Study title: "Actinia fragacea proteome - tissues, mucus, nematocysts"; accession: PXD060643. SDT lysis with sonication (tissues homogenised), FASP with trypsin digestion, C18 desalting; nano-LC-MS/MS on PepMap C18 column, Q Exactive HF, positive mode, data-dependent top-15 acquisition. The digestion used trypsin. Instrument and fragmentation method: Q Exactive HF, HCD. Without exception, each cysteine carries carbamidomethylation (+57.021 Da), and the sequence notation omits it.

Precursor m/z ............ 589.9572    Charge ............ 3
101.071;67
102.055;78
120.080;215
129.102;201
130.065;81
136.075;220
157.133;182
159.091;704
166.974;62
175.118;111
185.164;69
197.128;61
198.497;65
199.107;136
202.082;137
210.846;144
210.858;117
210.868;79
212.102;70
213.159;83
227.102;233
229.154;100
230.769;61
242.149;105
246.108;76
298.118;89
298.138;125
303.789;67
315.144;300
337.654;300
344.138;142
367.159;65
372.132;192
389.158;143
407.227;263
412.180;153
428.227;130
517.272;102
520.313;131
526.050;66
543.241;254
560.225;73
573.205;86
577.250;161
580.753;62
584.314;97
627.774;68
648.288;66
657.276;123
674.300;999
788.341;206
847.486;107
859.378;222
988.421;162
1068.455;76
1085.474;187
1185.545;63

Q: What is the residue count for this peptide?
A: A total of 15 residues.

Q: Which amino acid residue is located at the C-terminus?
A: Arginine, written R.

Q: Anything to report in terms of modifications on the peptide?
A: The answer is no.

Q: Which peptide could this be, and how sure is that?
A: GVWQLVPEANPNCQR
Estimated confidence: 99%

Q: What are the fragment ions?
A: {"101.07": "imm(Q)", "102.06": "imm(E)", "129.10": "a(2)+", "159.09": "imm(W)", "175.12": "y(1)+", "185.16": "internal LV-CO", "197.13": "internal VP", "199.11": "internal PE-CO", "212.10": "internal NP", "213.16": "internal LV", "227.10": "internal PE", "242.15": "internal QL", "298.14": "internal PEA", "315.14": "internal WQ", "337.65": "y(5)++", "372.13": "internal PNC", "412.18": "internal PEAN", "428.23": "internal WQL", "543.24": "y(9)++", "560.23": "y(4)-NH3+", "577.25": "y(4)+", "584.31": "b(5)+", "657.28": "y(5)-NH3+", "674.30": "y(5)+", "788.34": "y(6)+", "859.38": "y(7)+", "988.42": "y(8)+", "1068.46": "y(9)-NH3+", "1085.47": "y(9)+"}